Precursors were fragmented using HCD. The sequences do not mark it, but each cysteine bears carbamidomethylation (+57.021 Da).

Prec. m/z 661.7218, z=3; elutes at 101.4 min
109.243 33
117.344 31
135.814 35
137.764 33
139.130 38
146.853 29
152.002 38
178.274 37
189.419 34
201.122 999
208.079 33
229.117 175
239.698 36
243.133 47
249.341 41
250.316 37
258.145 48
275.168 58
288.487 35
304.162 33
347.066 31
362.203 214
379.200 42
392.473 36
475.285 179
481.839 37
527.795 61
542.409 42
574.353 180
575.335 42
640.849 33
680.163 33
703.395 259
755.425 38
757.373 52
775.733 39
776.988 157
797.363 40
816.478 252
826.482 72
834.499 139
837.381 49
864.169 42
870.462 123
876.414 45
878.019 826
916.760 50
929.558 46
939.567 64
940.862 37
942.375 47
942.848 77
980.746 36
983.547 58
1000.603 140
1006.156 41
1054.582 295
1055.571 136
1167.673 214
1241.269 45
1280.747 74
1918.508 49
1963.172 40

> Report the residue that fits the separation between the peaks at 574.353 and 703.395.
The interval measures 129.042 and matches glutamate (E), residue mass 129.043.

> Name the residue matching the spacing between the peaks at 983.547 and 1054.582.
The residue mass of alanine (A) is 71.037, which matches the gap of 71.035.

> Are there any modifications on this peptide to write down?
The answer is no.

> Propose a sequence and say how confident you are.
- DLSDGLRLIALLEVLSQK [99%]

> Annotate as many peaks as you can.
275.168: y2, 362.203: y3, 475.285: y4, 574.353: y5, 703.395: y6, 816.478: y7, 929.558: y8, 1000.603: y9, 776.988: y14 2+, 834.499: y15 2+, 878.019: y16 2+, 229.117: b2, 757.373: b7, 870.462: b8, 983.547: b9, 1054.582: b10, 527.795: b10 2+, 1167.673: b11, 1280.747: b12, 258.145: y2-NH3, 575.335: b11-H2O 2+, 201.122: a2, 243.133: int LE

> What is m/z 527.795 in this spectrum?
The peak at m/z 527.795 is b10 2+: the first 10 residues (DLSDGLRLIA), charge 2+.

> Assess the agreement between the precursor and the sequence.
The theoretical value, m/z 661.7210, yields a relative error of +1.2 ppm.

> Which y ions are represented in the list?
y2, y3, y4, y5, y6, y7, y8, y9, y14, y15 and y16.

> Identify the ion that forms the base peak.
The peak at m/z 201.122 is assigned to a2, which represents the first 2 residues (DL), charge 1+, minus CO.